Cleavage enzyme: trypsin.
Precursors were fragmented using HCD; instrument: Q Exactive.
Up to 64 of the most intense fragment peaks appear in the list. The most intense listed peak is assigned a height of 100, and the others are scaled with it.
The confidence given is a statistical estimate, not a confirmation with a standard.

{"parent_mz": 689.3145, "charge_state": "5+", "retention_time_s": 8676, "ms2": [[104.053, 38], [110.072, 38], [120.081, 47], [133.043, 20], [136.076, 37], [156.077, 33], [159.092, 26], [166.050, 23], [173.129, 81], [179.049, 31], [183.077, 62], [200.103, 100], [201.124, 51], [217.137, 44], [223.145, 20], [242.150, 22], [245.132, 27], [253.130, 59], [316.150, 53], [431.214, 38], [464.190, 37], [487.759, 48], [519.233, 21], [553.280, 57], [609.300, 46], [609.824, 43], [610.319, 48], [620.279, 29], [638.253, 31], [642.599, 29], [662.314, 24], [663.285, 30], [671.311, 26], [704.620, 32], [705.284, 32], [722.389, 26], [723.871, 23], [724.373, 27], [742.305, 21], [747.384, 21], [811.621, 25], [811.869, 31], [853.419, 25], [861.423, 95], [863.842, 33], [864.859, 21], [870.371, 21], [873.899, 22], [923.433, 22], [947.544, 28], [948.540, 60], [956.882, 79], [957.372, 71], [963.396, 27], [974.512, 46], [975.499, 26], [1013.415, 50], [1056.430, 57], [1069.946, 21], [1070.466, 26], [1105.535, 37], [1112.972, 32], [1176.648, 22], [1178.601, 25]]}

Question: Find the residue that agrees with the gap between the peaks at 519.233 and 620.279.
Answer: The distance between the peaks is 101.046, which fits the residue mass of threonine (T), 101.048.

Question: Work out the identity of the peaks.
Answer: 156.077 y1 +H, 253.130 y2 +P, 519.233 y4 +HE, 620.279 y5 +T, 861.423 y8 +GLA, 431.214 y8++, 974.512 y9 +L, 487.759 y9++, 1105.535 y10 +M, 553.280 y10++, 609.824 y11++ +I, 723.871 y13++ +DL, 200.103 b2 +AQ, 663.285 b6, 705.284 b12++, 870.371 b15++ +LC(cam)G, 963.396 b17++ +AD, 642.599 b17+++, 1056.430 b19++ +AD, 704.620 b19+++, 1112.972 b20++ +L, 742.305 b20+++, 183.077 b2-NH3, 217.137 internal IM-CO, 242.150 internal GLA, 245.132 internal IM, 464.190 internal PNHD, 104.053 immonium M, 110.072 immonium H, 133.043 immonium C(cam), 724.373 y13++ M+1

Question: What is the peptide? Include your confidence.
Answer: AQPNHDPNTHHC(cam)LC(cam)GADADLIMLGLATHEPH
Conf.: firm, 99%
Lower-ranked matches: nothing close